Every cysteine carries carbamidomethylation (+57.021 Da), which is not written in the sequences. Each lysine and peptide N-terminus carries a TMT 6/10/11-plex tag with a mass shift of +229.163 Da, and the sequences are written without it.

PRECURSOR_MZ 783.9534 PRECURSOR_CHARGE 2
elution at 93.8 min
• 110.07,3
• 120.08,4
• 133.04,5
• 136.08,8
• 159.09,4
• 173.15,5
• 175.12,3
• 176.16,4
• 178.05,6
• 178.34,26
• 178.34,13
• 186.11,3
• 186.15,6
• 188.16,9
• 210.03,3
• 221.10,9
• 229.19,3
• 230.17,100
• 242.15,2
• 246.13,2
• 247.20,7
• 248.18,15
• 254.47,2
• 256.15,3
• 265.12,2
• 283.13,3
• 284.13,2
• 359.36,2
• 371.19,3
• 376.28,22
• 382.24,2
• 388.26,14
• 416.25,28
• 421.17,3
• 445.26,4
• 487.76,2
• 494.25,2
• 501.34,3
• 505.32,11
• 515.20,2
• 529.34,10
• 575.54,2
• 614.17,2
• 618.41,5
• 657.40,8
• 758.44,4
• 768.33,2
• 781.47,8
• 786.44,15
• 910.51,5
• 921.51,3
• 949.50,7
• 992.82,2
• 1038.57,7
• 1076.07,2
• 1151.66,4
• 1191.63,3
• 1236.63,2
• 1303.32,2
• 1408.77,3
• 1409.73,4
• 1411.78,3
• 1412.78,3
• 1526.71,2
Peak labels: 376.28 [y1], 505.32 [y2], 618.41 [y3], 781.47 [y4], 910.51 [y5], 1038.57 [y6], 1151.66 [y7], 416.25 [b1], 529.34 [b2], 657.40 [b3], 786.44 [b4], 949.50 [b5], 1191.63 [b7], 382.24 [y4-H2O 2+], 388.26 [a1], 501.34 [a2], 758.44 [a4], 921.51 [a5], 371.19 [internal IQE], 421.17 [internal QEY], 136.08 [imm. Y], 159.09 [imm. W], 230.17 [whole tag]
Rank 1: WIQEYLEK
Conf.: high, 99%
Precursor error: +4.0 ppm
Bond coverage: 7 of 7
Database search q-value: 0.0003
Source protein: Stromal cell-derived factor 1 (CXCL12, P48061)
Protein positions: 78-85
Protein's organism: Homo sapiens

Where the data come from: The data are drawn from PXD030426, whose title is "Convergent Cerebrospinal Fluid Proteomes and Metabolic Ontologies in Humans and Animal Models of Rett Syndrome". Organisms in this study: Homo sapiens and Rattus norvegicus. Digestion of the proteins employed trypsin. For these measurements the instrument was Orbitrap Fusion Lumos and fragmentation was done by HCD.